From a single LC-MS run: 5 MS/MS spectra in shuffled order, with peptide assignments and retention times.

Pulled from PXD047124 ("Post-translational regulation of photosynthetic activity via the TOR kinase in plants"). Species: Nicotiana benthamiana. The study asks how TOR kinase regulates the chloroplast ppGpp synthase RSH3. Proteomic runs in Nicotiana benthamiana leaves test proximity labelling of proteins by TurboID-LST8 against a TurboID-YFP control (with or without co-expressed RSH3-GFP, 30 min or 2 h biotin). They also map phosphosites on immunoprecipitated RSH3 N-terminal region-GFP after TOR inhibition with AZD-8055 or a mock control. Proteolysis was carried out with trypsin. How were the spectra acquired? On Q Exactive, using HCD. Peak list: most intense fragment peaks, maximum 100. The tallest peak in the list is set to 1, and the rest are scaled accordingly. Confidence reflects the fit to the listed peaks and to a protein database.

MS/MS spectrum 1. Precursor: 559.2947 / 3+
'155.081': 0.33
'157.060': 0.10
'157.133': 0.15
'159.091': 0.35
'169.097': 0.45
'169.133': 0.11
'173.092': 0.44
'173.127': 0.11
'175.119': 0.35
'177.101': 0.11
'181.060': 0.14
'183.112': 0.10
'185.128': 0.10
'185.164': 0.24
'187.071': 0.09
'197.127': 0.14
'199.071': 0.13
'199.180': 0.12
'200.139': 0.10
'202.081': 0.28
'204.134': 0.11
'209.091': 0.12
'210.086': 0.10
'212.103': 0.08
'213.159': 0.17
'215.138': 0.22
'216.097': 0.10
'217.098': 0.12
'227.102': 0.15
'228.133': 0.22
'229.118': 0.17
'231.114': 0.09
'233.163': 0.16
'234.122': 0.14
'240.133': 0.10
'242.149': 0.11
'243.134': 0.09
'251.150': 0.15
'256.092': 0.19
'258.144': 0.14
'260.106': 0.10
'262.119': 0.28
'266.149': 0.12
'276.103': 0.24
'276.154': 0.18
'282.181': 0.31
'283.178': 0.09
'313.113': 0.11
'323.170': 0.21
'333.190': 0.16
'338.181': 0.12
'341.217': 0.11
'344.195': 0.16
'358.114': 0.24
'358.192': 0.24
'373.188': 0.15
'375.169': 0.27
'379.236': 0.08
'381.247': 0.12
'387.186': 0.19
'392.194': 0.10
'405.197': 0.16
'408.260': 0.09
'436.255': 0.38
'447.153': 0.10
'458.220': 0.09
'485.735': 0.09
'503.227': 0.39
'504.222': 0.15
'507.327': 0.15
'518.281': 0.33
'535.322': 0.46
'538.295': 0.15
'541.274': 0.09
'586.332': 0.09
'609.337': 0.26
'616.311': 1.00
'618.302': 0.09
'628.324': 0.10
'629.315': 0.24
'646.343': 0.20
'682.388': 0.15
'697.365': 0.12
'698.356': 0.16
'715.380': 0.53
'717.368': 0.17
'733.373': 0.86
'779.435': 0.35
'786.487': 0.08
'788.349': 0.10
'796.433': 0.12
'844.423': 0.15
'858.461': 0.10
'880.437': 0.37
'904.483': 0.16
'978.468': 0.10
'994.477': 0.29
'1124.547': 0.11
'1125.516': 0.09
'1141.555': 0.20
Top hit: GPPALVFNFSQLEEK [confident]
What each peak is:
* 276.154 = y(2)
* 405.197 = y(3)
* 518.281 = y(4)
* 646.343 = y(5)
* 733.373 = y(6)
* 880.437 = y(7)
* 994.477 = y(8)
* 1141.555 = y(9)
* 155.081 = b(2)
* 323.170 = b(4)
* 436.255 = b(5)
* 535.322 = b(6)
* 682.388 = b(7)
* 796.433 = b(8)
* 258.144 = y(2)-H2O
* 387.186 = y(3)-H2O
* 628.324 = y(5)-H2O
* 629.315 = y(5)-NH3
* 234.122 = b(3)-H2O
* 408.260 = a(5)
* 507.327 = a(6)
* 266.149 = internal PPA
* 282.181 = internal PAL
* 379.236 = internal PPAL
* 381.247 = internal PALV
Eluted at 41.5 min

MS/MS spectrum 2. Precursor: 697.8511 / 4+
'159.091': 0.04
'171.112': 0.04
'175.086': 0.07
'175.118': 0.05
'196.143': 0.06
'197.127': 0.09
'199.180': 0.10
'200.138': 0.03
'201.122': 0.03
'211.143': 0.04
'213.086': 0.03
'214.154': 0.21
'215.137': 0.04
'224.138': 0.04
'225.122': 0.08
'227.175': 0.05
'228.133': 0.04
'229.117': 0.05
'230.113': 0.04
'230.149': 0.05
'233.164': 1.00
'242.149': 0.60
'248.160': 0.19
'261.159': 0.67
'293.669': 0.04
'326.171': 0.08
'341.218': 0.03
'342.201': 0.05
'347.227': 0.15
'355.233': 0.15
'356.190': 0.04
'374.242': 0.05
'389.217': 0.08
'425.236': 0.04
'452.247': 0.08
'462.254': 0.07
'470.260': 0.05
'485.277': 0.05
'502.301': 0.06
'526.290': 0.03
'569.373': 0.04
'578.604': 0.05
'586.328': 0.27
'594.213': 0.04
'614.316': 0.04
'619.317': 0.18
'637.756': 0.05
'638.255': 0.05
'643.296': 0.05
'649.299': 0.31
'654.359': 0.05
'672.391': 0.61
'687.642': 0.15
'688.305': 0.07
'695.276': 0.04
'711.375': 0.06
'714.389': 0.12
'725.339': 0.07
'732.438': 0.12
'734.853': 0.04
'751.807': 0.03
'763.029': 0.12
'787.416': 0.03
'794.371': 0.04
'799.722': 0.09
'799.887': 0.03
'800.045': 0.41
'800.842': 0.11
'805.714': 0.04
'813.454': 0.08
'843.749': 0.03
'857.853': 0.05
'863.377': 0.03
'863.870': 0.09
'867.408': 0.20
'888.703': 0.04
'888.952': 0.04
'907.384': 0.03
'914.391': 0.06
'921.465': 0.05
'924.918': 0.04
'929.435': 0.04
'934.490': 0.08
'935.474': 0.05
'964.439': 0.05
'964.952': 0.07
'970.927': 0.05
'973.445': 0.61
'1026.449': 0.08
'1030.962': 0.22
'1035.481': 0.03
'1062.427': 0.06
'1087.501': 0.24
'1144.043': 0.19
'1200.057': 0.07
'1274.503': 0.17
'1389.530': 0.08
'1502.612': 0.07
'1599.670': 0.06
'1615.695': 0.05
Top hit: LFIQIIDPDHEDRFDFDPLDVTK [confident]
What each peak is:
* 248.160 = y(2)
* 347.227 = y(3)
* 462.254 = y(4)
* 672.391 = y(6)
* 787.416 = y(7)
* 934.490 = y(8)
* 867.408 = y(14)^2
* 578.604 = y(14)^3
* 924.918 = y(15)^2
* 973.445 = y(16)^2
* 649.299 = y(16)^3
* 1030.962 = y(17)^2
* 687.642 = y(17)^3
* 1087.501 = y(18)^2
* 725.339 = y(18)^3
* 1144.043 = y(19)^2
* 763.029 = y(19)^3
* 805.714 = y(20)^3
* 261.159 = b(2)
* 374.242 = b(3)
* 502.301 = b(4)
* 230.149 = y(2)-H2O
* 964.439 = y(16)-H2O^2
* 485.277 = b(4)-NH3
* 233.164 = a(2)
* 199.180 = internal II-CO
* 201.122 = internal VT
* 211.143 = internal PL
* 213.086 = internal DP
* 214.154 = internal IQ-CO
* 227.175 = internal II
* 229.117 = internal ID
* 242.149 = internal IQ
* 326.171 = internal IDP
* 342.201 = internal IID
* 355.233 = internal IQI
* 389.217 = internal FIQ
* 425.236 = internal PLDV
* 470.260 = internal QIID
* 594.213 = internal PDHED
Eluted at 50.3 min

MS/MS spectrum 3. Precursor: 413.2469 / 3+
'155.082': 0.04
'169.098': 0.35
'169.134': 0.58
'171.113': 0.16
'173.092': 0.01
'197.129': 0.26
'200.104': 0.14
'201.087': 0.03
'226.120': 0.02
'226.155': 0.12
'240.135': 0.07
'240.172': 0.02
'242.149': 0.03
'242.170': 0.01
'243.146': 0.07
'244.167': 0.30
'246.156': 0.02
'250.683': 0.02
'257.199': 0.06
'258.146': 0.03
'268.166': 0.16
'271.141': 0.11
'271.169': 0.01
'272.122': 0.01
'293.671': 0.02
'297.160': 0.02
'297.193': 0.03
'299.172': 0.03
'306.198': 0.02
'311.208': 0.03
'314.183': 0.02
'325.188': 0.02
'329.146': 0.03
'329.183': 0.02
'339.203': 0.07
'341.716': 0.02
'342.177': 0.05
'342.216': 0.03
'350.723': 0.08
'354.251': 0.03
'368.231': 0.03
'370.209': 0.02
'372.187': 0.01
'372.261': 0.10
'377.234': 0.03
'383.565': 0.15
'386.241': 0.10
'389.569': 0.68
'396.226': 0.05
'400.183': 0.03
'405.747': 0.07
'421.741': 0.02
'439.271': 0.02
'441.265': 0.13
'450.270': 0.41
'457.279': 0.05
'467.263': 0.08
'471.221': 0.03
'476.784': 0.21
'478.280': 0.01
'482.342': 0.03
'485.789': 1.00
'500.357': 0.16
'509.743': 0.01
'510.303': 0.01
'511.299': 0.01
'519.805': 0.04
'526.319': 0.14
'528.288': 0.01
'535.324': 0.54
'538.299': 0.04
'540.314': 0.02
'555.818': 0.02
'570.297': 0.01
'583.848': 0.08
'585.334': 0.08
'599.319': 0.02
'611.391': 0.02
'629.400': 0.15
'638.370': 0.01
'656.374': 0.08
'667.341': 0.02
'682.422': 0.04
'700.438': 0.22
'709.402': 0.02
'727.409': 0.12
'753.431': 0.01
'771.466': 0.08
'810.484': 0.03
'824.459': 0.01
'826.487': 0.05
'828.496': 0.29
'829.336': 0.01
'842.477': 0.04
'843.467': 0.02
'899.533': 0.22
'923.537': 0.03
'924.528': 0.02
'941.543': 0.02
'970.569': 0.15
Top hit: APVAAGAAEKKPK [confident]
What each peak is:
* 244.167 = y(2)
* 372.261 = y(3)
* 500.357 = y(4)
* 250.683 = y(4)^2
* 629.400 = y(5)
* 700.438 = y(6)
* 350.723 = y(6)^2
* 386.241 = y(7)^2
* 828.496 = y(8)
* 899.533 = y(9)
* 450.270 = y(9)^2
* 970.569 = y(10)
* 485.789 = y(10)^2
* 535.324 = y(11)^2
* 583.848 = y(12)^2
* 389.569 = y(12)^3
* 169.098 = b(2)
* 268.166 = b(3)
* 339.203 = b(4)
* 467.263 = b(6)
* 538.299 = b(7)
* 226.155 = y(2)-H2O
* 354.251 = y(3)-H2O
* 242.170 = y(4)-NH3^2
* 611.391 = y(5)-H2O
* 306.198 = y(5)-H2O^2
* 682.422 = y(6)-H2O
* 341.716 = y(6)-H2O^2
* 377.234 = y(7)-H2O^2
* 810.484 = y(8)-H2O
* 405.747 = y(8)-H2O^2
* 441.265 = y(9)-H2O^2
* 476.784 = y(10)-H2O^2
* 526.319 = y(11)-H2O^2
* 240.172 = a(3)
* 311.208 = a(4)
* 510.303 = a(7)
* 169.134 = internal PV-CO
* 171.113 = internal VA
* 173.092 = internal AE-CO
* 197.129 = internal PV
* 200.104 = internal AAG
* 201.087 = internal AE
* 240.135 = internal EK-H2O
* 242.149 = internal VAA
* 257.199 = internal KK
* 258.146 = internal EK
* 271.141 = internal AAGA
* 272.122 = internal AAE
* 299.172 = internal VAAG
* 329.146 = internal GAAE
* 329.183 = internal AEK
* 396.226 = internal PVAAG
* 457.279 = internal AEKK
Eluted at 9.2 min

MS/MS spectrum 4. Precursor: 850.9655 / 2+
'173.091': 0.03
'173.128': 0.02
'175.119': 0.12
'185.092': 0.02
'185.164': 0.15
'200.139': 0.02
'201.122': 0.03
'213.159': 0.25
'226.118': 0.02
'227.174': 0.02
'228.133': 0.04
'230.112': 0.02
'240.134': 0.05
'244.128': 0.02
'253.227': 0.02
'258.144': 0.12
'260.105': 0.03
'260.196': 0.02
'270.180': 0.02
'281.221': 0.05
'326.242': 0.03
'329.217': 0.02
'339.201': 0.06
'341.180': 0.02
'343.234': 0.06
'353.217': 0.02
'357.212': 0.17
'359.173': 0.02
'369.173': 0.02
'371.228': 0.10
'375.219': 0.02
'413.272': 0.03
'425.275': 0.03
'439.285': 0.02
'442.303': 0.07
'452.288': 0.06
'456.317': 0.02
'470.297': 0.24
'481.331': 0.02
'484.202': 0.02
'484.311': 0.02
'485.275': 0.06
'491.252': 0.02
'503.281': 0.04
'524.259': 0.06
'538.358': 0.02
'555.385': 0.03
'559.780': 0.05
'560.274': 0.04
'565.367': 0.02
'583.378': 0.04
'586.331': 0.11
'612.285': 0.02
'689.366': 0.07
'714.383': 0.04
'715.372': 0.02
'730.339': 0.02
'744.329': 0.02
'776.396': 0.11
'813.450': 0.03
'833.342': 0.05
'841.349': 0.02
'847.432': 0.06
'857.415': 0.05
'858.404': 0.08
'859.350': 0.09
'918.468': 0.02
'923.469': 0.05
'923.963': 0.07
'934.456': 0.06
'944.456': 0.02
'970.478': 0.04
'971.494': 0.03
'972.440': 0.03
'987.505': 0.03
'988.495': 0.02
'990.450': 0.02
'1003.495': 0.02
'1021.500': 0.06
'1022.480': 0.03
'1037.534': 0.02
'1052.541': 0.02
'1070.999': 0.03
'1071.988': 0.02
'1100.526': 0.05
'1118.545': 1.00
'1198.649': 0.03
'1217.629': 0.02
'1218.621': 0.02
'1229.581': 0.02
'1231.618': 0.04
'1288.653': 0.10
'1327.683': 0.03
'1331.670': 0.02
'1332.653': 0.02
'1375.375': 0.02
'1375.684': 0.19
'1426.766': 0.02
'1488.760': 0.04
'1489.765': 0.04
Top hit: VLISGLPSSASWQDLK [confident]
What each peak is:
* 260.196 = y(2)
* 375.219 = y(3)
* 503.281 = y(4)
* 689.366 = y(5)
* 776.396 = y(6)
* 847.432 = y(7)
* 934.456 = y(8)
* 1021.500 = y(9)
* 1118.545 = y(10)
* 559.780 = y(10)^2
* 1231.618 = y(11)
* 1288.653 = y(12)
* 1375.684 = y(13)
* 1488.760 = y(14)
* 213.159 = b(2)
* 326.242 = b(3)
* 413.272 = b(4)
* 470.297 = b(5)
* 583.378 = b(6)
* 1198.649 = b(12)
* 357.212 = y(3)-H2O
* 485.275 = y(4)-H2O
* 1003.495 = y(9)-H2O
* 1100.526 = y(10)-H2O
* 452.288 = b(5)-H2O
* 565.367 = b(6)-H2O
* 185.164 = a(2)
* 442.303 = a(5)
* 555.385 = a(6)
* 173.128 = internal IS-CO
* 185.092 = internal PS
* 201.122 = internal IS
* 227.174 = internal LI
* 240.134 = internal ISG-H2O
* 258.144 = internal ISG
* 371.228 = internal LISG
* 1489.765 = y(14) 13C
Eluted at 38.0 min

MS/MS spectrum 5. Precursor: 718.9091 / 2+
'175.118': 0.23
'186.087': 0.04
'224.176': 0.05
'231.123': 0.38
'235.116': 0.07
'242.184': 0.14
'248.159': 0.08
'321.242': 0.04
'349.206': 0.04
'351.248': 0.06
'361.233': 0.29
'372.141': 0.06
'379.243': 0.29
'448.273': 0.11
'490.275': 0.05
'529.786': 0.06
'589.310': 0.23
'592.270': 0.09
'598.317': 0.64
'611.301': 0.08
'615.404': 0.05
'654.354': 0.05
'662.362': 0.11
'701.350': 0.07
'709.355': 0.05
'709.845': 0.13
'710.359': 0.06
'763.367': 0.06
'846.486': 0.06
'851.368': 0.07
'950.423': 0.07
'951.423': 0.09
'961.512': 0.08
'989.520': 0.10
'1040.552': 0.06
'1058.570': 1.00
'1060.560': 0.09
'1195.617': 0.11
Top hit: LKHPDLAVDVTTK [confident]
What each peak is:
* 248.159 = y(2)
* 349.206 = y(3)
* 448.273 = y(4)
* 662.362 = y(6)
* 846.486 = y(8)
* 961.512 = y(9)
* 1058.570 = y(10)
* 529.786 = y(10)^2
* 1195.617 = y(11)
* 598.317 = y(11)^2
* 242.184 = b(2)
* 379.243 = b(3)
* 1040.552 = y(10)-H2O
* 589.310 = y(11)-H2O^2
* 224.176 = b(2)-H2O
* 361.233 = b(3)-H2O
* 351.248 = a(3)
* 235.116 = internal HP
* 611.301 = internal PDLAVD
Eluted at 16.9 min